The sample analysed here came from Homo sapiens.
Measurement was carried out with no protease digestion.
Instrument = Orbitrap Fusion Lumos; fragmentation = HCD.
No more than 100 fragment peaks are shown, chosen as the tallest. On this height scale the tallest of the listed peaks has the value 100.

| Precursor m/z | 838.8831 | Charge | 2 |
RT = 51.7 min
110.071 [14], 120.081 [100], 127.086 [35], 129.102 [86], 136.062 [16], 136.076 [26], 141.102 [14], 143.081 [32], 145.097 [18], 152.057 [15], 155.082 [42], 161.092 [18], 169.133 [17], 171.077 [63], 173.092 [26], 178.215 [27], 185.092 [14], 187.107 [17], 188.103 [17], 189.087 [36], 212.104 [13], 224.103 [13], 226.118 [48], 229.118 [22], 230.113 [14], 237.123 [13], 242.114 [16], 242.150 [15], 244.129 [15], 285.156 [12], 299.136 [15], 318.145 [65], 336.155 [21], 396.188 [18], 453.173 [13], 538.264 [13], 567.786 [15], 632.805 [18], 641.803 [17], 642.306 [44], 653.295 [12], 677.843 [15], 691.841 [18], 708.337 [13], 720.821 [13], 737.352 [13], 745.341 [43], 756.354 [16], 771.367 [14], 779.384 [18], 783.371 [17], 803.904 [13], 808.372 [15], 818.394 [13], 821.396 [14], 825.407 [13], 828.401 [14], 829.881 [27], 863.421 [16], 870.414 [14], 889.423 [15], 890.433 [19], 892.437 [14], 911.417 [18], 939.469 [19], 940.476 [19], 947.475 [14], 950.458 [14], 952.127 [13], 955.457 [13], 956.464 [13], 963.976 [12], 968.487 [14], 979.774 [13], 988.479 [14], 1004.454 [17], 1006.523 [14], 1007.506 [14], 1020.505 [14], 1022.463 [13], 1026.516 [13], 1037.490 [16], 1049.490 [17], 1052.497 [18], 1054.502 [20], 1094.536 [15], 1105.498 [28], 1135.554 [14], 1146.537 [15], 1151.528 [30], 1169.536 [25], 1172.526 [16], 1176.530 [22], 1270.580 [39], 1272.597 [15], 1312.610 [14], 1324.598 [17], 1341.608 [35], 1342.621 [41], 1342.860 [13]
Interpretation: STFATDDRKEGMTAF - almost certain, 99%
Monoisotopic mass: 1675.7512 Da
Error: +0.3 ppm
Intensity explained: 31%
Bonds covered: 10 of 14
From protein: Enoyl-CoA hydratase, mitochondrial (ECHS1, P30084)
Location: 265-279
Precursor neutral mass: 1675.752 Da
Peak annotations: 120.08 (immonium F), 318.15 (b3-H2O), 171.08 (b2-H2O), 1342.62 (y12 iso1), 1270.58 (y11), 189.09 (b2), 1341.61 (y12), 1151.53 (b10), 829.88 (p-H2O^2), 1169.54 (y10), 336.16 (b3), 1054.50 (y9), 940.48 (y8 iso1), 939.47 (y8), 161.09 (a2), 783.37 (y7), 1324.60 (y12-NH3), 756.35 (b14^2), 1037.49 (y9-NH3), 720.82 (b13^2), 237.12 (y2)